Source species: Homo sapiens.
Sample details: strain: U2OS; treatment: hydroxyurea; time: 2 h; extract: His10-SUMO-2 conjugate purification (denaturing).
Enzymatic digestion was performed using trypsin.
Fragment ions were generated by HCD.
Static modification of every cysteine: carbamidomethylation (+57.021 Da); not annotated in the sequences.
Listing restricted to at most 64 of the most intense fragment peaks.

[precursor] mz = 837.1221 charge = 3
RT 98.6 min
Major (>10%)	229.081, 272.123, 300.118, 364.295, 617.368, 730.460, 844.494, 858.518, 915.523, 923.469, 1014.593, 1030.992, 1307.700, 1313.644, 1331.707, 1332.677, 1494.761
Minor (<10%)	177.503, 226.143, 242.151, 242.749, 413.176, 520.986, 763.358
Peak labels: 242.151 internal LQ; 617.368 b5; 730.460 b6; 844.494 y7; 858.518 b7; 915.523 y8; 1014.593 y9; 1331.707 b11; 1494.761 b12
Ranked matches:
1) RLAYLLQQTDEYVANLTELVR isolated at M+1 90%
Mods: none | Molecular formula: C112H182N30O35 | Organism: Homo sapiens | Observed mass: 2508.344 Da (M+1 peak) | Order not shown by the fragments: R1-L5, Q8-E11, N15-R21